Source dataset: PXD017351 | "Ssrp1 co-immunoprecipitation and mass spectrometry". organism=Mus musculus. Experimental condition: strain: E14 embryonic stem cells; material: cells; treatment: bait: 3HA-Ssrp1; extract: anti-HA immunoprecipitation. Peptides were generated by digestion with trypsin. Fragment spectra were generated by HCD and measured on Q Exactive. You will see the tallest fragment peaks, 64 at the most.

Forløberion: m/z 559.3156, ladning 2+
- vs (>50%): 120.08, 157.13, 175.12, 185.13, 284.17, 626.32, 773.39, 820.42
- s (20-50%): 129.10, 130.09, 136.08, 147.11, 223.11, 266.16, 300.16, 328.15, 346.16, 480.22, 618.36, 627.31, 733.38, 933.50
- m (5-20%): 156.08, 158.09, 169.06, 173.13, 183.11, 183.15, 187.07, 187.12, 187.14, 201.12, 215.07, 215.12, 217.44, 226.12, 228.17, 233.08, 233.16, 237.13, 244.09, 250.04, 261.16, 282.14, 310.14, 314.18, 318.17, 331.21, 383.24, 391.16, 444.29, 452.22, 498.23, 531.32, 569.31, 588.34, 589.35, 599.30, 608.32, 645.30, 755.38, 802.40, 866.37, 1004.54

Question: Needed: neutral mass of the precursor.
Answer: It is 1116.617 Da, since (m/z − 1.00728) × 2 gives that value.

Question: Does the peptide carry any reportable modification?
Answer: None to report.

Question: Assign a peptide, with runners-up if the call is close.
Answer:
1. LAISDSSIGVR, near certain, 99%

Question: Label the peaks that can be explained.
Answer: 820.42 y8, 157.13 a2, 185.13 b2, 175.12 y1, 618.36 y6, 933.50 y9, 733.38 y7, 1004.54 y10, 331.21 y3, 158.09 y1-17, 531.32 y5, 314.18 y3-17, 802.40 y8-18, 444.29 y4